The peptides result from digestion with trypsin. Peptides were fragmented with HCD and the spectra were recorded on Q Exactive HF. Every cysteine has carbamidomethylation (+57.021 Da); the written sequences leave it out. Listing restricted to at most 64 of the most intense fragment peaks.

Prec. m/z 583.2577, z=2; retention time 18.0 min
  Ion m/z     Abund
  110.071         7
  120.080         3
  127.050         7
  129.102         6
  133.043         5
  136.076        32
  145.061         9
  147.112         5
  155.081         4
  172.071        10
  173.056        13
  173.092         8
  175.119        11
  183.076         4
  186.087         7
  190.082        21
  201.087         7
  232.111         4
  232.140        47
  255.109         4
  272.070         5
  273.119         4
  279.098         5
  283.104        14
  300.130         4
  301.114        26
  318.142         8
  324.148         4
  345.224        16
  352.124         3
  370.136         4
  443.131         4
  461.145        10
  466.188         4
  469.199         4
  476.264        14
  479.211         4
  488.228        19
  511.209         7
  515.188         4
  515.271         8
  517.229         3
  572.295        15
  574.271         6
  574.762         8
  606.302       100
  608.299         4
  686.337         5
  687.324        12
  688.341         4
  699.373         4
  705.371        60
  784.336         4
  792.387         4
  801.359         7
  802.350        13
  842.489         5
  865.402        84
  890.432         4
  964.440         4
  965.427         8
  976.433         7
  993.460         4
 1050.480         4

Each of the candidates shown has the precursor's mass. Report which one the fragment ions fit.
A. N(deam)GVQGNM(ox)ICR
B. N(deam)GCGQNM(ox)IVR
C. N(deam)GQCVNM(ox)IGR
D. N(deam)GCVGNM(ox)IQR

N(deam)GQCVNM(ox)IGR, option C. b and y ions that find a matching peak: 4 for A, 4 for B, 11 for C and 4 for D.

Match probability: 99%
Identified fragments:
175.12 y1
232.14 y2
345.22 y3
606.30 y5
705.37 y6
865.40 y7
993.46 y8
1050.48 y9
173.06 b2
301.11 b3
461.15 b4
688.34 y6-NH3
976.43 y8-NH3
517.23 y9-NH3++
283.10 b3-H2O
443.13 b4-H2O
145.06 a2
273.12 a3
186.09 internal GQ
133.04 imm. C(cam)